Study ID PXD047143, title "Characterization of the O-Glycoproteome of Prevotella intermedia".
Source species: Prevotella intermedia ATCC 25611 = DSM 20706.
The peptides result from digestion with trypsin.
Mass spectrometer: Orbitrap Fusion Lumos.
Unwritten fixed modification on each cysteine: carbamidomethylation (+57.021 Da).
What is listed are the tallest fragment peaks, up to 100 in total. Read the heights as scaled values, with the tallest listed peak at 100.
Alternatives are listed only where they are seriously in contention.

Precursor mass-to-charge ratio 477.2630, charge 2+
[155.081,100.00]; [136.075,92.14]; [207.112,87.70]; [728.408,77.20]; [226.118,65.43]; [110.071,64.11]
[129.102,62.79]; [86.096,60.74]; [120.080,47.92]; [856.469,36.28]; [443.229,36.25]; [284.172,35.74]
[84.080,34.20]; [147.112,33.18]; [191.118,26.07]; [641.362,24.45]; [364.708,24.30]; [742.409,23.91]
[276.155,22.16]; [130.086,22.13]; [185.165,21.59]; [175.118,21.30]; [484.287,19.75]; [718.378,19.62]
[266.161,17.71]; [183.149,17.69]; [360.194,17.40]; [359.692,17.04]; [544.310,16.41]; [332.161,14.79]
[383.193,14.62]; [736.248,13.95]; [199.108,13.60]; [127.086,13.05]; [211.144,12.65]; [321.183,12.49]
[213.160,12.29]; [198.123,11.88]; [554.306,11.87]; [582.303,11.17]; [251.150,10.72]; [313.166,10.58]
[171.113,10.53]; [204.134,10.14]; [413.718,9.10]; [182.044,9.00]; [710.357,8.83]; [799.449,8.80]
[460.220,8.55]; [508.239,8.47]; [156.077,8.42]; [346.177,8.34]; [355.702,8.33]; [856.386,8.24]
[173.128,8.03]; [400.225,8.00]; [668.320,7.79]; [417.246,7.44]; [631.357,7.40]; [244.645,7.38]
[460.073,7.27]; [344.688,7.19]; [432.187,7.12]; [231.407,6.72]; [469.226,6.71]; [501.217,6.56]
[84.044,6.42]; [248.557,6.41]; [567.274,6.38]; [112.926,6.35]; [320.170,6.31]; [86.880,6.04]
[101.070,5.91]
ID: PGAPFSLHK
Confidence: high, 99%
Modified residues: none | Elemental formula: C45H68N12O11 | Theoretical neutral mass: 952.5131 Da | Cleavages seen: 7 of 8 | Order not fixed by the main ion series: S6-L7
Annotation:
  155.081 b2
  728.408 y6
  226.118 b3
  110.071 Imm-H
  129.102 y1-H2O
  86.096 Imm-L/I
  120.080 Imm-F
  856.469 y8
  284.172 y2
  84.080 Imm-K-NH3
  147.112 y1
  364.708 y6²⁺
  130.086 y1-NH3
  484.287 y4
  266.161 y2-H2O
  332.161 internal-PFS
  127.086 a2
  198.123 a3
  582.303 internal-PFSLH
  251.150 internal-LH
  799.449 y7
  355.702 y6-H2O²⁺
  400.225 y7²⁺
  631.357 y5